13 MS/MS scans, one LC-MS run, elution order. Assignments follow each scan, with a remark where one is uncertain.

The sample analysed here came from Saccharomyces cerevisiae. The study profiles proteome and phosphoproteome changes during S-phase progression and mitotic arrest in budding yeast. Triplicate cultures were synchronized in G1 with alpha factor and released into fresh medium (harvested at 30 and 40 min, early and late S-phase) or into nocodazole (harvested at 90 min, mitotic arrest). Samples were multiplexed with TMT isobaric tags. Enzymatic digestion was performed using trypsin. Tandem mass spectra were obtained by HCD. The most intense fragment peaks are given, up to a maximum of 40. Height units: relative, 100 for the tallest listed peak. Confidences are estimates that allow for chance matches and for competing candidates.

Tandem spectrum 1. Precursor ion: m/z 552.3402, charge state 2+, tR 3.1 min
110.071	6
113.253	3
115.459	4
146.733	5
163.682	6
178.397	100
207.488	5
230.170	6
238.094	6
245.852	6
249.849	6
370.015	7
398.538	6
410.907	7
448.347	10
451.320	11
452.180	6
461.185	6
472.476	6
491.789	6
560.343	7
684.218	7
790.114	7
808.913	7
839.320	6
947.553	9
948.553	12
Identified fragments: none
Proposed sequence: unidentified

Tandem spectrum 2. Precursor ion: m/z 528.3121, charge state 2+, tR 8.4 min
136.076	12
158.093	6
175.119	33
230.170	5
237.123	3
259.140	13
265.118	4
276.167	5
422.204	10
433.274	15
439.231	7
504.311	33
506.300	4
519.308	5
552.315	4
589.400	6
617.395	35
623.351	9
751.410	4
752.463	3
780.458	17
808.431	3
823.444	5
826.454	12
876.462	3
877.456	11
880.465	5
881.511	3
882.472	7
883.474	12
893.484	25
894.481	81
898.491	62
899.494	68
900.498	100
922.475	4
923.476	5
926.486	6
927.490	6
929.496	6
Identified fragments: none
Proposed sequence: unknown

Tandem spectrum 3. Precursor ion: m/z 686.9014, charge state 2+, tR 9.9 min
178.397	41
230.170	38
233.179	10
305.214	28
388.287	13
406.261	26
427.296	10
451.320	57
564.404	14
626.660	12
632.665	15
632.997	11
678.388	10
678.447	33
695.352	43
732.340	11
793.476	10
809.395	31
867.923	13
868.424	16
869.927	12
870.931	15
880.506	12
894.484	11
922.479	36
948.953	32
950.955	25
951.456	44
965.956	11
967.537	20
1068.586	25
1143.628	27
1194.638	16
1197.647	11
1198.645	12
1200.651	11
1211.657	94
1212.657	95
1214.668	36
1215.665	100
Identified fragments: 564.40 y2; 678.45 y3; 793.48 y4; 880.51 y5; 967.54 y6; 406.26 b1; 695.35 b4; 809.40 b5; 678.39 precursor-17^2+; 305.21 tag ion
Proposed sequence: [TMTpro]-TSSDNK[TMTpro]I 45%; [TMTpro]-TSSDK[TMTpro]NI 25%; other 30%
These differ by one swap of neighbours.

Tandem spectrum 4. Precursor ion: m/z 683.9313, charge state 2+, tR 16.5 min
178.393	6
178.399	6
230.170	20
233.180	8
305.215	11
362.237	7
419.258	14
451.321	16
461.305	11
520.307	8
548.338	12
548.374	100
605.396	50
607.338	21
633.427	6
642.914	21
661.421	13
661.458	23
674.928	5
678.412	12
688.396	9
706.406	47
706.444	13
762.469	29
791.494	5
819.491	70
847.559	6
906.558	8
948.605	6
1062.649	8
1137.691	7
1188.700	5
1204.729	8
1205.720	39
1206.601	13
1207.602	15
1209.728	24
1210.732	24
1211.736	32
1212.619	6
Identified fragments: 451.32 y1; 548.37 y2; 661.46 y3; 847.56 y5; 948.61 y6; 419.26 b1; 520.31 b2; 607.34 b3; 706.41 b4; 819.49 b5; 688.40 b4-18; 678.41 a4; 791.49 a5; 674.93 precursor-18^2+; 305.22 tag ion
Proposed sequence: [TMTpro]-NTSVLPK[TMTpro] 85%; other 15%

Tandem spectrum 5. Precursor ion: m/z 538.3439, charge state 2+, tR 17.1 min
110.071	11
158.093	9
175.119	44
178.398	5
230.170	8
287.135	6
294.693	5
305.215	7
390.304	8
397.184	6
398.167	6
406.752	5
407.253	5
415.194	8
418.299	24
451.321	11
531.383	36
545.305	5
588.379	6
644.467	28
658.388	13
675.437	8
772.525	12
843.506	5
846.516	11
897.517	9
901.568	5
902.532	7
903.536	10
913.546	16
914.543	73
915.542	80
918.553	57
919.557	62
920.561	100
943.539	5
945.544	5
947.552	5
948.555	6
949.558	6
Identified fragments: 175.12 y1; 545.31 y5; 658.39 y6; 418.30 b1; 531.38 b2; 772.53 b5; 901.57 b6; 158.09 y1-17; 287.14 y2-17; 390.30 a1; 305.22 tag ion
Proposed sequence: [TMTpro]-IIGALER 40%; other 60%

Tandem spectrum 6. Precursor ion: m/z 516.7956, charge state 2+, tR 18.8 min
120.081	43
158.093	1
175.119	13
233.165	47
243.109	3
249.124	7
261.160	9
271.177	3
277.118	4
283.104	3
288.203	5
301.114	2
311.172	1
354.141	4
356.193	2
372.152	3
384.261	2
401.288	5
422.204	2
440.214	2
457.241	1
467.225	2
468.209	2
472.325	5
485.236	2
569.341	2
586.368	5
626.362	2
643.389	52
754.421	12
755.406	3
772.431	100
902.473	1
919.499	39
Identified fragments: none
Proposed sequence: unassigned

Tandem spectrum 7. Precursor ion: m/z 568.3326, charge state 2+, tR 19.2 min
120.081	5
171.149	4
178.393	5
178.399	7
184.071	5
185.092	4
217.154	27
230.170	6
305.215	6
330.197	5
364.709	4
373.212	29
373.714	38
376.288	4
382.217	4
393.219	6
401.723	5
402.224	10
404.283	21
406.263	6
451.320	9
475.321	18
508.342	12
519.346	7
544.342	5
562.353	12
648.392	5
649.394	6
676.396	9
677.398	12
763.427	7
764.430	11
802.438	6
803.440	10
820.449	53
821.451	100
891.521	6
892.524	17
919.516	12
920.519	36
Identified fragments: 217.15 y2; 404.28 b1; 475.32 b2; 562.35 b3; 676.40 b4; 763.43 b5; 820.45 b6; 919.52 b7; 544.34 b3-18; 802.44 b6-18; 376.29 a1; 891.52 a7; 305.22 tag ion
Proposed sequence: [TMTpro]-VASNSGVVV 90%

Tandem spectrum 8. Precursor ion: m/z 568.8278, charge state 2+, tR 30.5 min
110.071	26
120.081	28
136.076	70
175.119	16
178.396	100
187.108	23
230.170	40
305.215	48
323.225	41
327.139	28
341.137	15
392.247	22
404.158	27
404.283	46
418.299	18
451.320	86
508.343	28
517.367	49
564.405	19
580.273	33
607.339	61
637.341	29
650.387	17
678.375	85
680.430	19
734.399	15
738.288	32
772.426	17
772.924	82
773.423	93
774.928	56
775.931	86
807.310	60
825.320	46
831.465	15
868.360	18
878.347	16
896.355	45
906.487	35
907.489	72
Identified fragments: 392.25 b1; 607.34 b3; 678.38 b4; 906.49 b6; 305.22 tag ion
Proposed sequence: [TMTpro]-SSQAIDVL 45%; other 55%

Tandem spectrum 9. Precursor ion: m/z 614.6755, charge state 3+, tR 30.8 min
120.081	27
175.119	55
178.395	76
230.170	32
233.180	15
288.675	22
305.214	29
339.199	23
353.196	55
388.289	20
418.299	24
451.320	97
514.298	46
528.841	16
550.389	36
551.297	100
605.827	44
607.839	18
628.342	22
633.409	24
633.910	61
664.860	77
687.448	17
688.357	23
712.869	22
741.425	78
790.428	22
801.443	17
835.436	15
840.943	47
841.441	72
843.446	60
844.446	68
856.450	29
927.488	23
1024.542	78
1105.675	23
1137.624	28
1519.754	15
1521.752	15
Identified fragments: none
Proposed sequence: no reliable match

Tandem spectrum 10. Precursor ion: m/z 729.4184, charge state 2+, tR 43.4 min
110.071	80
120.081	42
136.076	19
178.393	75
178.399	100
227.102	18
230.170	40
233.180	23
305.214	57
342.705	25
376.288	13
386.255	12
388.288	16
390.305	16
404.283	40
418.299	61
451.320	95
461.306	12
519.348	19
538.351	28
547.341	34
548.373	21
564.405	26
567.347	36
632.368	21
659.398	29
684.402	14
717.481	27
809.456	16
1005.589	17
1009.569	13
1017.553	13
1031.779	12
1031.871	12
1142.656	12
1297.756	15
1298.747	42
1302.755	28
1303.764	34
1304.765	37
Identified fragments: none
Proposed sequence: not identified

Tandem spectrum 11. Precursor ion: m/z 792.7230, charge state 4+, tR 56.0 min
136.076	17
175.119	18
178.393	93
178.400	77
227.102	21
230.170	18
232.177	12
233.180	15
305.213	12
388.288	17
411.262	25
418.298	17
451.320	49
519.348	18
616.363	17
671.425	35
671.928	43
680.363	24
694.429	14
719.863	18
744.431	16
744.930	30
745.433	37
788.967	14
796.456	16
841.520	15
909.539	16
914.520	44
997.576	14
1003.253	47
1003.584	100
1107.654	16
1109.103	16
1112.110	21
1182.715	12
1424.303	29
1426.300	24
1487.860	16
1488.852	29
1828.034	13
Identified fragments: 175.12 y1; 411.26 y4^2+; 1487.86 y11; 744.43 y11^2+; 519.35 b2; 796.46 b4; 909.54 b5; 671.43 b6^2+; 136.08 Y immonium; 305.21 tag ion; 671.93 b6^2+ 13C
Proposed sequence: [TMTpro]-TIYNLK[TMTpro]PELPQGVGLDDVK[TMTpro]R 85%; other 15%

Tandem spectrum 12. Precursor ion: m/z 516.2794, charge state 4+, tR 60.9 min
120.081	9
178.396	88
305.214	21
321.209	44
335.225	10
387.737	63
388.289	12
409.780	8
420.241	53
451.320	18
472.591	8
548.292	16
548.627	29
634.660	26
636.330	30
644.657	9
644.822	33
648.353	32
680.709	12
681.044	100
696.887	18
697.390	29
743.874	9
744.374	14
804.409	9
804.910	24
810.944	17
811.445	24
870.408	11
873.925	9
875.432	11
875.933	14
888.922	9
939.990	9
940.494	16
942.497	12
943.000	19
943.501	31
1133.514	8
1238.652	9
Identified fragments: none
Proposed sequence: unknown

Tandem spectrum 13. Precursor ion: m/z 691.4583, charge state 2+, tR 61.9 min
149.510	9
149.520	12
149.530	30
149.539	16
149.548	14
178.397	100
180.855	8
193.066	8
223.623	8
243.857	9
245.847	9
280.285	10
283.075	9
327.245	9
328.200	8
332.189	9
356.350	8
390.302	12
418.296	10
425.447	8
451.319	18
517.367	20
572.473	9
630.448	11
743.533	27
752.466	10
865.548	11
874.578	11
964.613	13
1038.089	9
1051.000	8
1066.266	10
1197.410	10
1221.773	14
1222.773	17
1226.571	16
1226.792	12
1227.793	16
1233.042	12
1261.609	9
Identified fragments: 451.32 y1; 752.47 y4; 865.55 y5; 964.61 y6; 418.30 b1; 517.37 b2; 630.45 b3; 390.30 a1
Proposed sequence: [TMTpro]-LVIAVMK[TMTpro] 55%; other 45%